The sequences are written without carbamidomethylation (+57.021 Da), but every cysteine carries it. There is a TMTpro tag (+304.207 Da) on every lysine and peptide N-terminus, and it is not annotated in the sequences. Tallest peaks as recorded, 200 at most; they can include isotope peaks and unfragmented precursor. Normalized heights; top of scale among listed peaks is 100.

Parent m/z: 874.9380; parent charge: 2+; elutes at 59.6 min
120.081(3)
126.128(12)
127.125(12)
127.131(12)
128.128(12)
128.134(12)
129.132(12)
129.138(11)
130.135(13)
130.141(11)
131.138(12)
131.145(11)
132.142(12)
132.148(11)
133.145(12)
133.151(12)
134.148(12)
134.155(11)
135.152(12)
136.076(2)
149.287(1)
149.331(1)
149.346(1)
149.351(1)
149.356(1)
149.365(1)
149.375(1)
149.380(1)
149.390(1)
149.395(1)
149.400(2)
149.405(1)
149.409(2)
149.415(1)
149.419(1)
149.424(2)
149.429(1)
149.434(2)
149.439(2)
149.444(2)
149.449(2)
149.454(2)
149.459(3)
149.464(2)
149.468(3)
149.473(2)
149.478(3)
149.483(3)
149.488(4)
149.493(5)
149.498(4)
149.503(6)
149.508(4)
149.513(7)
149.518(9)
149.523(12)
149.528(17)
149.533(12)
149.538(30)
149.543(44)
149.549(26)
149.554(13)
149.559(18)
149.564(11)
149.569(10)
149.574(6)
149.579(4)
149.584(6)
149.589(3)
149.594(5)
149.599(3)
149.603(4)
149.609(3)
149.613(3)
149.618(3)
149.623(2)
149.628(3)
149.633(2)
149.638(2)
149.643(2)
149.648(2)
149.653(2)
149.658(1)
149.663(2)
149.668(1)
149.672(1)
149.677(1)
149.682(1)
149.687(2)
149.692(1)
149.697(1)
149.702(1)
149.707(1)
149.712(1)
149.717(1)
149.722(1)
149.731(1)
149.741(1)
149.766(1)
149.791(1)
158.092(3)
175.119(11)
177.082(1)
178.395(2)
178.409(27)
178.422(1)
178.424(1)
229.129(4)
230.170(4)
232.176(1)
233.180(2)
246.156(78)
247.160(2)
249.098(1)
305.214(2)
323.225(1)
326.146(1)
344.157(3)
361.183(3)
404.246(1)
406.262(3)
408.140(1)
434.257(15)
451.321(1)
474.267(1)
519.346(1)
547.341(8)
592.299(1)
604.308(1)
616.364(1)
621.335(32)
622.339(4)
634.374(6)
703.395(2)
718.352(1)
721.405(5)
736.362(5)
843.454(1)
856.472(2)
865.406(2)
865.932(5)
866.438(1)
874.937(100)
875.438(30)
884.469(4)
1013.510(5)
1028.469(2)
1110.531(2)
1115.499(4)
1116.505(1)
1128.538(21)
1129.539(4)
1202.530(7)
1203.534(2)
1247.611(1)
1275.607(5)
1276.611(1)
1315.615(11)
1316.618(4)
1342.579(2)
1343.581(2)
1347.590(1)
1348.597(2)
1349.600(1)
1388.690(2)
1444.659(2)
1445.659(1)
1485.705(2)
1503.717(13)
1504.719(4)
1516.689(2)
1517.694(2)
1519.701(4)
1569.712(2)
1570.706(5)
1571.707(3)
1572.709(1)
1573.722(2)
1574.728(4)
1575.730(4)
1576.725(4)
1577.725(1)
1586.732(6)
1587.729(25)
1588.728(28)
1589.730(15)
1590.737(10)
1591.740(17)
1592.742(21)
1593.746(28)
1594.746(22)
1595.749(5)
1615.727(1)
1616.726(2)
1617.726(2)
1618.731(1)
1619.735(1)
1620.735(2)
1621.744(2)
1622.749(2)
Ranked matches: {"ELSSYEDFLDAR": "99%"}
Theoretical neutral mass: 1747.8589 Da | Share of listed intensity explained: 50% | Cleavages seen: 11 of 11 | Species: Homo sapiens | Observed mass: 1747.861 Da
Annotation:
ion	m/z
precursor^2	874.937
y2	246.156
y5	621.335
precursor^2+i	875.438
b7	1128.538
b1	434.257
reporter ion	130.135
b10	1503.717
reporter ion	132.142
reporter ion	128.134
reporter ion	127.131
reporter ion	134.148
reporter ion	129.132
reporter ion	133.145
reporter ion	126.128
reporter ion	131.138
reporter ion	127.125
reporter ion	128.128
reporter ion	135.152
reporter ion	133.151
reporter ion	132.148
reporter ion	134.155
reporter ion	130.141
y11	1315.615
reporter ion	129.138
y1	175.119
reporter ion	131.145
b2	547.341
y10	1202.530
b3	634.374
y6	736.362
b4	721.405
b8	1275.607
precursor-H2O^2	865.932
b6	1013.510
b5	884.469
y9	1115.499
b10+i	1504.719
y11+i	1316.618
b7+i	1129.539
y5+i	622.339
y2-NH3	229.129
imm(F)	120.081
a1	406.262
y3	361.183
y3-NH3	344.157
y1-NH3	158.092
y8	1028.469
b4-H2O	703.395
y7	865.406
a5	856.472
b9	1388.690
whole tag	305.214
b7-H2O	1110.531
imm(Y)	136.076
b10-H2O	1485.705
y10+i	1203.534
y2+i	247.160
precursor-H2O^2+i	866.438
y9+i	1116.505
a2	519.346
y4	474.267
YED internal	408.140
b8+i	1276.611
y6-H2O	718.352
y5-NH3	604.308
a8	1247.611
b3-H2O	616.364

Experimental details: The sample material stems from Homo sapiens. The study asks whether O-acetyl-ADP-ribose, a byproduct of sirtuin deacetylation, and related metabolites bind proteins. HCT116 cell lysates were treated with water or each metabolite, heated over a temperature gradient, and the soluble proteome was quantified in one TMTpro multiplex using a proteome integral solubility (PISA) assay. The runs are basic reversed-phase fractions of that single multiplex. Sample details: strain: HCT116; material: cell lysate; extract: soluble fraction after 48-58 °C heat gradient; multiplexed treatments: water control, O-acetyl-ADP-ribose, ADP-ribose, nicotinamide, NAD, AMP (1 mM each). Digestion enzyme: trypsin. Mass spectrometer Orbitrap Fusion Lumos, fragmentation HCD.